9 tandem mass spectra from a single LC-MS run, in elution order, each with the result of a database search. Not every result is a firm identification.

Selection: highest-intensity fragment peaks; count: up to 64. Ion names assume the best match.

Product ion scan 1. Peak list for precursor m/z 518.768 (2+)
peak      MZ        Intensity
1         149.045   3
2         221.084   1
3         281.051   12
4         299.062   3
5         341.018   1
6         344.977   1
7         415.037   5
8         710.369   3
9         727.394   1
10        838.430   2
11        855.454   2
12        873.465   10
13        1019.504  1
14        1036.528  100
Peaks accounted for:
- 710.369: b_7-NH3
- 727.394: b_7
- 838.430: b_8-NH3
- 855.454: b_8
- 1036.528: precursor
Shortlist:
* ARRQSGAQY | very likely
Modified residues: none
Theoretical neutral mass: 1035.5210 Da
Intensity explained: 74%
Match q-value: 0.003
Protein: Hsc70-interacting protein (ST13, P50502)
Protein's organism: Homo sapiens

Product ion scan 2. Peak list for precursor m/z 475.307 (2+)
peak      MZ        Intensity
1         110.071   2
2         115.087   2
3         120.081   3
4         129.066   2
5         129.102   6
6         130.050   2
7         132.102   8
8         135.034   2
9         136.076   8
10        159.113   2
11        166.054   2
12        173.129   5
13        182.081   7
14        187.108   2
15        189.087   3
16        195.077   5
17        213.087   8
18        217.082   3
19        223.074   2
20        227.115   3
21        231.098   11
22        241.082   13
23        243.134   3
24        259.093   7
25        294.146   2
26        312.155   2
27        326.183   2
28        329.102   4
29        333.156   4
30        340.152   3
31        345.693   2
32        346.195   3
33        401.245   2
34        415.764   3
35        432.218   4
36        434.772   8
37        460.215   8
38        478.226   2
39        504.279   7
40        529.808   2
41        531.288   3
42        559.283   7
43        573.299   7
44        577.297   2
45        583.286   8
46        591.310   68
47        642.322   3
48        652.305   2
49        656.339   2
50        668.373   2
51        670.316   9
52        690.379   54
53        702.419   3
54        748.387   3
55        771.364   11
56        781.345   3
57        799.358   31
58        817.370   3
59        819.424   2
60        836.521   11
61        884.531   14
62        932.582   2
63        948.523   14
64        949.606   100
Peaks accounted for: none
Shortlist: none found

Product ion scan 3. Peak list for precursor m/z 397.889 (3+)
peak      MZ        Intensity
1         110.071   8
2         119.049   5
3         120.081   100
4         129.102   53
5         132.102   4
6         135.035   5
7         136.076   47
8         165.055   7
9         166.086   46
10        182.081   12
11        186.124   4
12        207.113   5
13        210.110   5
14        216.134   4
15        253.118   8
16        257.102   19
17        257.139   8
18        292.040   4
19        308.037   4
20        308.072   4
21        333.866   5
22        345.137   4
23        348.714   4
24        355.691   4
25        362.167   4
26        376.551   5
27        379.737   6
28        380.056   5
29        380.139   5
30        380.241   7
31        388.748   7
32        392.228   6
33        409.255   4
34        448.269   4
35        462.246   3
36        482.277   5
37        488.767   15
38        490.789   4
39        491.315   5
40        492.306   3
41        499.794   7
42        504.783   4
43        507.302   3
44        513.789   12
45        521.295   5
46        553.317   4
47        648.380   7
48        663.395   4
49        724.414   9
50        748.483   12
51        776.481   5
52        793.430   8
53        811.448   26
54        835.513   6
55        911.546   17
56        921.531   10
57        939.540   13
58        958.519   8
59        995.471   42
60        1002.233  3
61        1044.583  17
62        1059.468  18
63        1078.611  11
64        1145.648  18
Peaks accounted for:
- 120.081: imm(F)
- 136.076: imm(Y)
- 166.086: y_1
- 216.134: b_2
- 253.118: y_2
- 362.167: b_3-NH3
- 379.737: b_6-H2O^2
- 388.748: b_6^2
- 448.269: internal KYR
- 488.767: y_7^2
- 504.783: b_8-H2O^2
- 513.789: b_8^2
- 663.395: b_5
- 748.483: a_6
- 776.481: b_6
- 911.546: a_7
- 921.531: b_7-H2O
- 939.540: b_7
- 958.519: y_7-H2O
Shortlist:
* SKYRKIYSF | very likely
Modified residues: none
Theoretical neutral mass: 1190.6448 Da
Intensity explained: 45%
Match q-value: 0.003
Protein: Arylamine N-acetyltransferase 1 (NAT1, P18440)
Protein's organism: Homo sapiens

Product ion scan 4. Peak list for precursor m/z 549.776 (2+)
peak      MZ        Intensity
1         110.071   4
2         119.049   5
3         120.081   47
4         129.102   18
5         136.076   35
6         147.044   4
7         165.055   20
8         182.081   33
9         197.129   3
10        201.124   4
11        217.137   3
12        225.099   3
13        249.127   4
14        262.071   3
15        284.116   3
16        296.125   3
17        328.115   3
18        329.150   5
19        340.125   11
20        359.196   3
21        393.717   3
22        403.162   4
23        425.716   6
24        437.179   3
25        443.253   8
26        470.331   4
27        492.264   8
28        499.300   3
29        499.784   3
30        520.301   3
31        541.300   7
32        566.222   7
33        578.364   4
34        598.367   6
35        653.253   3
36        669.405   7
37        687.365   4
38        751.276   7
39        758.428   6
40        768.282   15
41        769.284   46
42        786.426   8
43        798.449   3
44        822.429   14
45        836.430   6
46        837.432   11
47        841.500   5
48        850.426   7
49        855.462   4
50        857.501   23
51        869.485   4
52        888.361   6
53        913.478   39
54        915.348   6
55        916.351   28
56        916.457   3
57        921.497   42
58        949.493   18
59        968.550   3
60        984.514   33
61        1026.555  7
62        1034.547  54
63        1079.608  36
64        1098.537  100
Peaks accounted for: none
Shortlist: unassigned
Seems to contain ions of: HSDPESDFY, 2+, precursor 548.71. Ions: y_1 182.081, b_2 225.099, y_2 329.150, b_3 340.125, b_4 437.179, b_5 566.222, b_6 653.253, b_7 768.282, b_8 915.348

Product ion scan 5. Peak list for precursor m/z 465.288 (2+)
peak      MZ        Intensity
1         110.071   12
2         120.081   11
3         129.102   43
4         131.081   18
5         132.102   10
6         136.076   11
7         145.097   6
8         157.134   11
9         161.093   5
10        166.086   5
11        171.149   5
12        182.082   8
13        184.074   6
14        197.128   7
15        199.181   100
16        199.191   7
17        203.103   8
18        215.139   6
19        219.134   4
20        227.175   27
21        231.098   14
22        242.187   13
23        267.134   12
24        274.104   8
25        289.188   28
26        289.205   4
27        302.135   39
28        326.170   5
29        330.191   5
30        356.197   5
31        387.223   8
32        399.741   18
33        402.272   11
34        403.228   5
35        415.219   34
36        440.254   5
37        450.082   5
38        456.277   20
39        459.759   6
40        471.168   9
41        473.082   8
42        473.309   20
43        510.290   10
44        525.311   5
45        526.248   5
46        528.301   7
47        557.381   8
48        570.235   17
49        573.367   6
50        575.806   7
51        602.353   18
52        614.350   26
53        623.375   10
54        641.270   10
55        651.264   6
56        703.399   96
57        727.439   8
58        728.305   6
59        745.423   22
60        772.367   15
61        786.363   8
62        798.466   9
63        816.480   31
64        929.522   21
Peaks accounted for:
- 161.093: y_2
- 197.128: internal LT-H2O
- 199.181: a_2
- 203.103: internal TE-CO
- 215.139: internal LT
- 227.175: b_2
- 231.098: internal TE
- 242.187: internal IK
- 289.188: y_3
- 302.135: internal TEA
- 399.741: y_8-H2O^2
- 402.272: y_4
- 415.219: internal LTEA
- 456.277: precursor-H2O^2
- 473.309: y_5
- 510.290: b_5-H2O
- 528.301: b_5
- 602.353: y_6
- 623.375: b_6-H2O
- 703.399: y_7
- 798.466: y_8-H2O
- 816.480: y_8
Shortlist:
* ILTEAIKAA | near certain
Modified residues: none
Theoretical neutral mass: 928.5593 Da
Intensity explained: 56%
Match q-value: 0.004
Protein: Ribonucleases P/MRP protein subunit POP1 (POP1, Q99575)
Protein's organism: Homo sapiens

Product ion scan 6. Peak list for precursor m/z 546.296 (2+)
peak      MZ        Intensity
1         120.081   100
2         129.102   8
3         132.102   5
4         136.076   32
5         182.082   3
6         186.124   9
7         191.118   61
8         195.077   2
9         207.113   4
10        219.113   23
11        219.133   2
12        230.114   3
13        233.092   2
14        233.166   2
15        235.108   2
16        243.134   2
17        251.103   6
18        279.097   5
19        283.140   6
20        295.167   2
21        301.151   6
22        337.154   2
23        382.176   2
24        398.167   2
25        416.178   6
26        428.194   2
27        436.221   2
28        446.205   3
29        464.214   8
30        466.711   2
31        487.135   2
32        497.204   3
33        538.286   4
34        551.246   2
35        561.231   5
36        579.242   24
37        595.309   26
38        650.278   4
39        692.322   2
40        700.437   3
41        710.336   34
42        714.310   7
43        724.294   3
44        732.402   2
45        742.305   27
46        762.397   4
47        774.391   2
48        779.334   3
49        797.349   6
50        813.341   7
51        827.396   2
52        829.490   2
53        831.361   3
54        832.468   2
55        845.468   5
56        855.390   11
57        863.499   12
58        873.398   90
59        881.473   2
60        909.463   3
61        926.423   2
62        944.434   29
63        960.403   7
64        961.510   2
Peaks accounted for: none
Shortlist: unidentified
Seems to contain ions of: FAYDGKDYL, 2+, precursor 546.26. Ions: y_1 132.102, b_2 219.113, y_2 295.167, b_3 382.176, b_4 497.204, y_4 538.286, y_5 595.309, y_6 710.336, b_7 797.349, y_7 873.398, y_8 944.434

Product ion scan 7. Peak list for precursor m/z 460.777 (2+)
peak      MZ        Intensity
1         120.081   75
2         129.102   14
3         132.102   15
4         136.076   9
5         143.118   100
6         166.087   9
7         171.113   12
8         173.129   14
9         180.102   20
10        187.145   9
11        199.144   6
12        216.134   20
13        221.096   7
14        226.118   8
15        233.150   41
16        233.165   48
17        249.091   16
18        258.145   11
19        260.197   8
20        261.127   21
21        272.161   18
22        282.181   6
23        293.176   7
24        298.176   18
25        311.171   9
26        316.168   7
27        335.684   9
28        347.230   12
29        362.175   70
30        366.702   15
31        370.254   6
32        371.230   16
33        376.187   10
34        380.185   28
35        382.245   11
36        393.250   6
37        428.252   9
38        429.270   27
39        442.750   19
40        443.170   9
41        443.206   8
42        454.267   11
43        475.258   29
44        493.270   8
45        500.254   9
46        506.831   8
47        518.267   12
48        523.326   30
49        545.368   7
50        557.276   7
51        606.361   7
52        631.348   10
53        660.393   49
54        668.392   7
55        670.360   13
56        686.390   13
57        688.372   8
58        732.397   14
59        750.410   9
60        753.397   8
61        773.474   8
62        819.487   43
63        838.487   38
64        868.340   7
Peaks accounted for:
- 120.081: imm(F)
- 132.102: y_1
- 233.165: a_2
- 260.197: y_2
- 347.230: y_3
- 376.187: b_3
- 429.270: y_4-NH3
- 475.258: b_4
- 545.368: y_5
- 660.393: y_6
- 773.474: y_7
Shortlist:
* FLDVVSKL | very likely
Modified residues: none
Theoretical neutral mass: 919.5379 Da
Intensity explained: 25%
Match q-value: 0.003
Protein: Rap1 GTPase-GDP dissociation stimulator 1 (RAP1GDS1, P52306)
Protein's organism: Homo sapiens

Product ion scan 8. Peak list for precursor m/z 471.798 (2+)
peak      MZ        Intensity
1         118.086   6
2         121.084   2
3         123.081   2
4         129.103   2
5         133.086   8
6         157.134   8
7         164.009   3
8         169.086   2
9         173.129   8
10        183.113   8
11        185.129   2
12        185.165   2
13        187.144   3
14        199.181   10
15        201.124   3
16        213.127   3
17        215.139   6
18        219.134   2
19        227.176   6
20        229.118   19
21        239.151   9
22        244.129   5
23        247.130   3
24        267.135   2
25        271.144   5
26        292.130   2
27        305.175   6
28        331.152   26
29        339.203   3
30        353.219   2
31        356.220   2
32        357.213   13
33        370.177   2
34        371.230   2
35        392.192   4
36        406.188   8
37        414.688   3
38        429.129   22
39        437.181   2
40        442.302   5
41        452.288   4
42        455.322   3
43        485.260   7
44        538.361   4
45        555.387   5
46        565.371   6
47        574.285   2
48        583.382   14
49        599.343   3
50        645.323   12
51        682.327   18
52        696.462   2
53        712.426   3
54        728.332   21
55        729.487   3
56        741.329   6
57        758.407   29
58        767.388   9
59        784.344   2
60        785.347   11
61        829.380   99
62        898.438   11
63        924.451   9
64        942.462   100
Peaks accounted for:
- 118.086: y_1
- 199.181: a_2
- 227.176: b_2
- 229.118: y_2-H2O
- 247.130: y_2
- 353.219: b_4-H2O
- 371.230: b_4
- 452.288: b_5-H2O
- 555.387: a_6
- 565.371: b_6-H2O
- 583.382: b_6
- 696.462: b_7
Shortlist:
* ILSGVILEV | very likely
Modified residues: none
Theoretical neutral mass: 941.5797 Da
Intensity explained: 13%
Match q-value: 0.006
Protein: Cytoglobin (CYGB, Q8WWM9)
Protein's organism: Homo sapiens

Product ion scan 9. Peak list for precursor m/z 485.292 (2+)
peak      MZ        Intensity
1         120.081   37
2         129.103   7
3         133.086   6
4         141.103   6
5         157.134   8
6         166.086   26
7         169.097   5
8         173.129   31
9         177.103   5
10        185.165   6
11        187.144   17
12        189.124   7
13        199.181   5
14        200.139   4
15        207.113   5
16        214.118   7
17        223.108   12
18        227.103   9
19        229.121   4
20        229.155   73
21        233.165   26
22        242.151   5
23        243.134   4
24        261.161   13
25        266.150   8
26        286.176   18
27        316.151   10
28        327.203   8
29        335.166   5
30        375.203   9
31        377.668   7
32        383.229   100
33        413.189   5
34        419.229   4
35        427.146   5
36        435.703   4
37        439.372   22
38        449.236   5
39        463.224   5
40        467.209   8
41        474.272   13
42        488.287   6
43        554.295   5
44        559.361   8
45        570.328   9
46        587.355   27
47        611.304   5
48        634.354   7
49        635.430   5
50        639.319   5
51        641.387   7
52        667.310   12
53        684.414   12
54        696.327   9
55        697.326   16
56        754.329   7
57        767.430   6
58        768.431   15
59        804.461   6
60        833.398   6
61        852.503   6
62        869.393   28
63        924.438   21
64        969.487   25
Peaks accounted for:
- 120.081: imm(F)
- 189.124: y_2
- 233.165: a_2
- 261.161: b_2
- 266.150: internal PPA
- 286.176: y_3
- 327.203: internal LVN
- 383.229: y_4
- 474.272: b_4
- 559.361: a_5
- 570.328: b_5-NH3
- 587.355: b_5
- 684.414: b_6
- 852.503: b_8
Shortlist:
* FLVNIPPAV | very likely
* LFVGGLPPGL | long shot
The fragments do not clearly separate these candidates.
Modified residues: none
Theoretical neutral mass: 968.5695 Da
Intensity explained: 36%
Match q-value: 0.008
Protein: Tight junction protein ZO-3 (TJP3, O95049)
Protein's organism: Homo sapiens

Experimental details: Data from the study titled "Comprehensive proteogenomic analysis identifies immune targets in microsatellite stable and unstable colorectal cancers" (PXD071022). Biological source: Homo sapiens. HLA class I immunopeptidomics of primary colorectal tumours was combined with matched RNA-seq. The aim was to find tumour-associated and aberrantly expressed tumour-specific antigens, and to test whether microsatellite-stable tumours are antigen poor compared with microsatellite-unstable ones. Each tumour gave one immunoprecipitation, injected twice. No enzymatic digestion preceded the measurement of these peptides. Tandem mass spectra were obtained on Orbitrap Ascend.